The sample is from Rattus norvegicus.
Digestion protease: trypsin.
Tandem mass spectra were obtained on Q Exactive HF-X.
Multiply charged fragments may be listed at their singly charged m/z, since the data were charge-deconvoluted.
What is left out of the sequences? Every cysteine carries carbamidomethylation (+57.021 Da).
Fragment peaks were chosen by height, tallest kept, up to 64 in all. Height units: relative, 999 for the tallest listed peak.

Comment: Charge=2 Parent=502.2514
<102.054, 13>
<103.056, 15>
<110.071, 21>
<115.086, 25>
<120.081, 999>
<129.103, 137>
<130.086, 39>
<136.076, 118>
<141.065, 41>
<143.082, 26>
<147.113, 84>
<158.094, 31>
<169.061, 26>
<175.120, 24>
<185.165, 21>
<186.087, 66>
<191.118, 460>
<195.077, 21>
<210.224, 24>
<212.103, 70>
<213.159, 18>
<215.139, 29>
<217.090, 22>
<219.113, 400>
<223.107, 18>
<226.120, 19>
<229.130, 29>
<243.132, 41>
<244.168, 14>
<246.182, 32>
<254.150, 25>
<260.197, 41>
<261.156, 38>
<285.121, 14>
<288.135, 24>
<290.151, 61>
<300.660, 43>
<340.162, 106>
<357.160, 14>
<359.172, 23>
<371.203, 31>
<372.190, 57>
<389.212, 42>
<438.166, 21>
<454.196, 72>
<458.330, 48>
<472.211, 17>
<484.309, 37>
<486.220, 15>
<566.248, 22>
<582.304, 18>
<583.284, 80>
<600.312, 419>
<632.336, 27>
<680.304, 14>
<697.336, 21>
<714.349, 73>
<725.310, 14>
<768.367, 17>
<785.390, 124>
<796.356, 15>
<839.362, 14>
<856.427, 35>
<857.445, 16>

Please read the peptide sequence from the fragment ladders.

The precursor's neutral mass is 1002.488 Da, given m/z 502.2514 and charge 2+.

The y series goes from the C-terminus, and its starting value is water plus a proton (19.018):
y1 147.113: +128.095 = K
y2 261.156: +114.043 = N
y3 389.212: +128.056 = Q
y5 600.312: +211.100 = perhaps N + P (order unknown)
y6 714.349: +114.037 = N
y7 785.390: +71.041 = A
y8 856.427: +71.037 = A
Remainder from the last y ion to MH+: 147.07 = F

b series, reading in from the N-terminus, initial value a proton (1.007):
b2 219.113: +218.106 = perhaps A + F (order unknown)
b3 290.151: +71.038 = A

These singly charged ions give only part of the sequence: FAAN[gap 211.100]QNK.

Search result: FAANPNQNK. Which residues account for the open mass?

PN weighs 211.096, for the gap of 211.100.
Whole peptide: calculated 1002.488 Da, measured 1002.488.

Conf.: 0.99
Assigned peaks:
115.086,AA-CO internal
120.081,imm. F
129.103,y1-H2O+
130.086,y1-NH3+
143.082,AA internal
147.113,y1+
158.094,AN-CO internal
186.087,AN internal
191.118,a2+
212.103,NP internal
219.113,b2+
261.156,y2+
290.151,b3+
300.660,y5++
340.162,PNQ internal
371.203,y3-H2O+
372.190,y3-NH3+
389.212,y3+
583.284,y5-NH3+
600.312,y5+
714.349,y6+
768.367,y7-NH3+
785.390,y7+
856.427,y8+